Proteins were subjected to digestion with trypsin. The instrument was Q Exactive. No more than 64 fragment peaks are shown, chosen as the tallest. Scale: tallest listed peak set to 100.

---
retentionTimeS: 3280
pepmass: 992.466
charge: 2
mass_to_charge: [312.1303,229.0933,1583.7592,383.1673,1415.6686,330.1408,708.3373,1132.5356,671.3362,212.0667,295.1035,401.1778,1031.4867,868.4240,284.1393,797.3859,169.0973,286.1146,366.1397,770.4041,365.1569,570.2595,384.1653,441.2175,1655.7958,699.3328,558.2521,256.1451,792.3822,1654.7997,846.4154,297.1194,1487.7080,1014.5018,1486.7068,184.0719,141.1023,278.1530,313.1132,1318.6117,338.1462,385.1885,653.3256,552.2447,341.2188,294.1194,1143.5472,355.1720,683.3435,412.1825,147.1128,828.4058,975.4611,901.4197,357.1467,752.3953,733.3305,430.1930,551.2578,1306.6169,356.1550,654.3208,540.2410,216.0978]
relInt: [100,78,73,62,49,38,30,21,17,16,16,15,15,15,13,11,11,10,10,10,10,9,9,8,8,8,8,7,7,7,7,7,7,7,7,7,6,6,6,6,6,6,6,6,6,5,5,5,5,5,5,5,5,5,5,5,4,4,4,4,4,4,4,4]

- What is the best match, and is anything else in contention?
    NNTAPAPWTYANIEYMK: very high, 99%

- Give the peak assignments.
  141.1023 (internal-AP-28) | 147.1128 (y1) | 169.0973 (internal-AP) | 212.0667 (b2-17) | 216.0978 (internal-NT) | 229.0933 (b2) | 256.1451 (internal-PW-28) | 278.1530 (y2) | 284.1393 (internal-PW) | 312.1303 (b3-18) | 313.1132 (b3-17) | 330.1408 (b3) | 355.1720 (internal-APW) | 383.1673 (b4-18) | 384.1653 (b4-18 M+1) | 385.1885 (internal-PWT) | 401.1778 (b4) | 441.2175 (y3) | 551.2578 (b6-18) | 552.2447 (b6-17) | 558.2521 (y9-17^2+) | 570.2595 (y4) | 683.3435 (y5) | 699.3328 (y11-18^2+) | 708.3373 (y11^2+) | 733.3305 (internal-PWTYAN) | 792.3822 (y13^2+) | 797.3859 (y6) | 868.4240 (y7) | 1031.4867 (y8) | 1132.5356 (y9) | 1318.6117 (y10) | 1415.6686 (y11) | 1486.7068 (y12) | 1487.7080 (y12 M+1) | 1583.7592 (y13) | 1654.7997 (y14) | 1655.7958 (y14 M+1)

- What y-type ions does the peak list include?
  y1, y2, y3, y4, y5, y6, y7, y8, y9, y10, y11, y12, y13 and y14.